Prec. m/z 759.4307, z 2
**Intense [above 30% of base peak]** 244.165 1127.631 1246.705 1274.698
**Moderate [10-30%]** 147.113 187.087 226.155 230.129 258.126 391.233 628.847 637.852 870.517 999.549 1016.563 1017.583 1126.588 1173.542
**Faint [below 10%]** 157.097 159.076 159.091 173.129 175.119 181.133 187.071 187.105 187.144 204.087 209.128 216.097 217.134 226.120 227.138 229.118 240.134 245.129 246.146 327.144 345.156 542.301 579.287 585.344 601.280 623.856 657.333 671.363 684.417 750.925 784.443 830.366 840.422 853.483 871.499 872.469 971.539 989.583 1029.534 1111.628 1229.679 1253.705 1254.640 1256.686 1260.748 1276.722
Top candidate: AWSVARLSQKFPK [99%]
Chemical formula: C71H112N20O17 | Theoretical neutral mass: 1516.8514 Da | Share of listed intensity explained: 64% | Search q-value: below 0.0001 | Neutral mass: 1516.847 Da | Order taken from the database: A1-W2, V4-R6, S8-K10
Peak identities: y1 +K = 147.113 | y2 +P = 244.165 | y3 +F = 391.233 | y11 = 1260.748 | b2 +AW = 258.126 | b3 +S = 345.156 | b6 +VAR = 671.363 | b7 +L = 784.443 | b10 +SQK = 1127.631 | b11 +F = 1274.698 | b11(2+) = 637.852 | y2-H2O = 226.155 | y2-NH3 = 227.138 | b3-H2O = 327.144 | b11-H2O = 1256.686 | b11-H2O(2+) = 628.847 | a2 = 230.129 | a11 = 1246.705 | precursor-NH3(2+) = 750.925 | int(SQ) = 216.097 | int(FP-CO) = 217.134 | int(FP) = 245.129 | W immonium = 159.091

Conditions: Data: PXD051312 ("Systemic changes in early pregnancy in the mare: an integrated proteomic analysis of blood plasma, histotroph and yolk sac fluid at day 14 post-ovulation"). Organism(s): Equus caballus. Proteins were subjected to digestion with trypsin. Ion dissociation was performed by HCD.